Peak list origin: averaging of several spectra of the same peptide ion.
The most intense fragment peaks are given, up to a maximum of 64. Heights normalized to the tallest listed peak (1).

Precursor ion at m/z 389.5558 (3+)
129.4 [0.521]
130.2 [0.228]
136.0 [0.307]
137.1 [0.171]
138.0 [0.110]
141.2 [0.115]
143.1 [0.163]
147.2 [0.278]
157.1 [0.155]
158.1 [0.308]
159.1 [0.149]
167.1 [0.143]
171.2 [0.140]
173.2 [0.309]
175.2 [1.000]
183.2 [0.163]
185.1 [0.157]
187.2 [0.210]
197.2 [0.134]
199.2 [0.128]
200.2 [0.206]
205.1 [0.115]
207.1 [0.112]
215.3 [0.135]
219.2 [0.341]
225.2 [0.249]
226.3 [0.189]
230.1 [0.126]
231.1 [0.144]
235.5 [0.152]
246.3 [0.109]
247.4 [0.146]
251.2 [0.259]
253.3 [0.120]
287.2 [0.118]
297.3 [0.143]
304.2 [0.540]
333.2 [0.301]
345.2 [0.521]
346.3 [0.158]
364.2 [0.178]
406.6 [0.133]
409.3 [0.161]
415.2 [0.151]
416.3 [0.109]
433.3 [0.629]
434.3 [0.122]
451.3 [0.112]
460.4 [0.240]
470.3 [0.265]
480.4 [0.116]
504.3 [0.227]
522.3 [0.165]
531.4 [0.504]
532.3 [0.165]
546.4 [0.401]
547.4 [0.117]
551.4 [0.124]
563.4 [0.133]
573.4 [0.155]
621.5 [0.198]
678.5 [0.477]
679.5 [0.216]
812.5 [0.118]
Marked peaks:
175.2: y1 +R
304.2: y2 +E
433.3: y3 +E
546.4: y4 +L
364.2: b3 +LLH
451.3: b4 +S
522.3: b5 +A
621.5: b6 +V
287.2: y2-17
415.2: y3-18
504.3: b5-18
434.3: y3 isotope
547.4: y4 isotope
Putative IDs:
#1 LLHSAVLEER: high
Calculated monoisotopic mass: 1165.6455 Da | Order not fixed by the main ion series: L1-H3

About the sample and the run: The origin of the sample is Zea mays. The spectra were recorded with HCD fragmentation. Fragment tolerance: 0.5 m/z.